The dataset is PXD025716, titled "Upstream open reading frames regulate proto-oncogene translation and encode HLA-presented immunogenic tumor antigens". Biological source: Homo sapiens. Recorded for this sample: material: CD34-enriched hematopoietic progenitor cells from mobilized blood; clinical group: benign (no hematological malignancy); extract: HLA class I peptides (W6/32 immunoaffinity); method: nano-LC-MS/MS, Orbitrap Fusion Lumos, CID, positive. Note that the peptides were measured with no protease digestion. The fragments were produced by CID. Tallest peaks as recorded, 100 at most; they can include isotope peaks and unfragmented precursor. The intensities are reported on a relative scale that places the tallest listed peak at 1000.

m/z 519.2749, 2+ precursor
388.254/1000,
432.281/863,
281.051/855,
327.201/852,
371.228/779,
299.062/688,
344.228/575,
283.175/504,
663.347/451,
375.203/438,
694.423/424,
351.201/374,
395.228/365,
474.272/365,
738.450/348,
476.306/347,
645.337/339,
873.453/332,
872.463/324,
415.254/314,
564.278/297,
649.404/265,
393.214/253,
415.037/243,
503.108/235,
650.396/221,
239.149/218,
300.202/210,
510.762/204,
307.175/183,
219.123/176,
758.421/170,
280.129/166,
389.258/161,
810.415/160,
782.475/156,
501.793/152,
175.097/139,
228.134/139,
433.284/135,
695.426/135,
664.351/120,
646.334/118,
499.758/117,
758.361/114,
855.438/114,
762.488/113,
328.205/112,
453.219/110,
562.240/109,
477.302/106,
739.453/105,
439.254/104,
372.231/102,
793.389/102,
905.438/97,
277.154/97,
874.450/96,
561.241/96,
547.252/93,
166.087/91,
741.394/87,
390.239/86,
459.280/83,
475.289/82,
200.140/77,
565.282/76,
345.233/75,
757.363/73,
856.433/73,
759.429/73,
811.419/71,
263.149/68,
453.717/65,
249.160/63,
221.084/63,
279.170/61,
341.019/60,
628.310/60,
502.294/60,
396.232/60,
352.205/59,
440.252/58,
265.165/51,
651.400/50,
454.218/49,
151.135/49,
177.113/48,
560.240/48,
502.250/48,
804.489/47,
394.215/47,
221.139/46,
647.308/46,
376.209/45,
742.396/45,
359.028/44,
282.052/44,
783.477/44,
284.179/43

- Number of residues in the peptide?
  9 residues in total.

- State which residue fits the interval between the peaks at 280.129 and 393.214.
  The gap is 113.085, which matches leucine or isoleucine (L/I), residue mass 113.084.

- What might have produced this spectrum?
  NLFVGNLNF (confident)

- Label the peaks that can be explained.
  166.087 y1, 200.140 a2, 228.134 b2, 280.129 y2, 375.203 b3, 376.209 b3 iso1, 393.214 y3, 394.215 y3 iso1, 474.272 b4, 510.762 parent-NH3++, 547.252 y5-NH3, 564.278 y5, 565.282 y5 iso1, 628.310 b6-NH3, 645.337 b6, 646.334 b6 iso1, 663.347 y6, 664.351 y6 iso1, 741.394 b7-NH3, 742.396 b7-NH3 iso1, 758.421 b7, 759.429 b7 iso1, 793.389 y7-NH3, 810.415 y7, 811.419 y7 iso1, 855.438 b8-NH3, 872.463 b8

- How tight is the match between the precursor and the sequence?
  By calculation the m/z is 519.2744, which means an error of +1.0 ppm.

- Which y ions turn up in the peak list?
  y1, y2, y3, y5, y6 and y7.

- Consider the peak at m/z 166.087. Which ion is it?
  That's y1 at m/z 166.087, in other words the last residue (F), charge 1+.